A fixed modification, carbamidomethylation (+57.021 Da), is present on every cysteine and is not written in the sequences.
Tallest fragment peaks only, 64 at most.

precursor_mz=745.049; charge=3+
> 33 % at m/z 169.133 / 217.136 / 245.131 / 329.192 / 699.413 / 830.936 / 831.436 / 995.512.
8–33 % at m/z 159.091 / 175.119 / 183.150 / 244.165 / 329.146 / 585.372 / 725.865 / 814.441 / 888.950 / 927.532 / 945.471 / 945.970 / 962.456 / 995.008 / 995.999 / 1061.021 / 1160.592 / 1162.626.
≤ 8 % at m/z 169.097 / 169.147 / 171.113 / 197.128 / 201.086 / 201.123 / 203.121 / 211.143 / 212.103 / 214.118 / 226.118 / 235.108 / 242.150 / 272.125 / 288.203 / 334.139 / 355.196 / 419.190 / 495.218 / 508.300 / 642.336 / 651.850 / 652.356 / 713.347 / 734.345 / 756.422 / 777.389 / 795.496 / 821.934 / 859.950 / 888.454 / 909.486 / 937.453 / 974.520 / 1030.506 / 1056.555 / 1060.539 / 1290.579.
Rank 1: no peptide assigned

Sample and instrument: The study's record names Alteromonas macleodii and Ruegeria pomeroyi DSS-3. The sample: strain: DSS-3; material: cells; medium: acetate. Proteins were cut into peptides with trypsin. Measured on Orbitrap Fusion.